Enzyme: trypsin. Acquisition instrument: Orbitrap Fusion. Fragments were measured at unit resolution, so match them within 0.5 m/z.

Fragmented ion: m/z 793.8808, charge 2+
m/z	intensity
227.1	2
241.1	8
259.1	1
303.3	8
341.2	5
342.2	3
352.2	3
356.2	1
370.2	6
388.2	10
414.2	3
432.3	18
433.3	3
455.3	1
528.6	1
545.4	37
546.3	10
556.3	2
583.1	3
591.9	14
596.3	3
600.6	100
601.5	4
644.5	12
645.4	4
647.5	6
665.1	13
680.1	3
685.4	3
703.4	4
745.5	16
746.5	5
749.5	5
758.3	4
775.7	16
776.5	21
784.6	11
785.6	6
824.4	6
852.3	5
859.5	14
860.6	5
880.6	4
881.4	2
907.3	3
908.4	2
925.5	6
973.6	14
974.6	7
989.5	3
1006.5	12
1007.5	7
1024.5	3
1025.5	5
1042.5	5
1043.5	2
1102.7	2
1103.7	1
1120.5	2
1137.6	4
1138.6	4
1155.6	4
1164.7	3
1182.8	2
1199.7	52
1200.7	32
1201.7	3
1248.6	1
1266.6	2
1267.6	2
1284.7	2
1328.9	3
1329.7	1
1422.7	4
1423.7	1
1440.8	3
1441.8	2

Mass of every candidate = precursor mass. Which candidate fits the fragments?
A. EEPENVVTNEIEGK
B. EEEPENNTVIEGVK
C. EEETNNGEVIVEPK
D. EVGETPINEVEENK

B = EEEPENNTVIEGVK. Matched fragment ions of the b and y series: 6 for A, 18 for B, 7 for C and 3 for D.

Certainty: 0.99
Ions assigned: 303.3 y3 | 432.3 y4 | 545.4 y5 | 644.5 y6 | 745.5 y7 | 859.5 y8 | 973.6 y9 | 1102.7 y10 | 1199.7 y11 | 600.6 y11²⁺ | 1328.9 y12 | 665.1 y12²⁺ | 388.2 b3 | 1042.5 b9 | 1155.6 b10 | 1284.7 b11 | 241.1 b2-H2O | 370.2 b3-H2O | 596.3 b5-H2O | 824.4 b7-H2O | 925.5 b8-H2O | 1024.5 b9-H2O | 1025.5 b9-NH3 | 1137.6 b10-H2O | 1266.6 b11-H2O | 1422.7 b13-H2O | 784.6 precursor-H2O²⁺ | 433.3 y4 isotope | 546.3 y5 isotope | 645.4 y6 isotope | 746.5 y7 isotope | 860.6 y8 isotope | 974.6 y9 isotope | 1043.5 b9 isotope | 1103.7 y10 isotope | 1200.7 y11 isotope | 1329.7 y12 isotope